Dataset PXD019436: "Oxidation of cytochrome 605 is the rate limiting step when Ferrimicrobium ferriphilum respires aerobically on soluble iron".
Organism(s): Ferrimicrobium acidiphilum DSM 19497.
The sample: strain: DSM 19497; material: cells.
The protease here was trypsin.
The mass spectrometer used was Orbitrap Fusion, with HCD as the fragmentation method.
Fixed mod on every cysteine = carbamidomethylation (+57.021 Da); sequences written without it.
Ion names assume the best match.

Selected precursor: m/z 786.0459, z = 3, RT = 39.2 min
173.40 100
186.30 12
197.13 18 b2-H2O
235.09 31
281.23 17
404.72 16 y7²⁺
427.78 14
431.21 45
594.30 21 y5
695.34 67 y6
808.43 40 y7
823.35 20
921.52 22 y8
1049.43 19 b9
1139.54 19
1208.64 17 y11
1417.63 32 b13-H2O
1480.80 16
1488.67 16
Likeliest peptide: ITDVDDFDQVDATLLTAM(+15.99)QTK - 90%
Modified residues: oxidation on M18 | Formula: C100H162N24O39S | Calculated monoisotopic mass: 2355.1152 Da | Precursor mass error: +0.3 ppm | Share of listed intensity explained: 47% | Cleavages seen: 6 of 20 | Protein match: Transketolase (tkt1, A0A0D8FXP6) | Species: Ferrimicrobium acidiphilum | Measured neutral mass: 2355.116 Da | Order not fixed by the main ion series: I1-Q9, D11-T13, A17-K21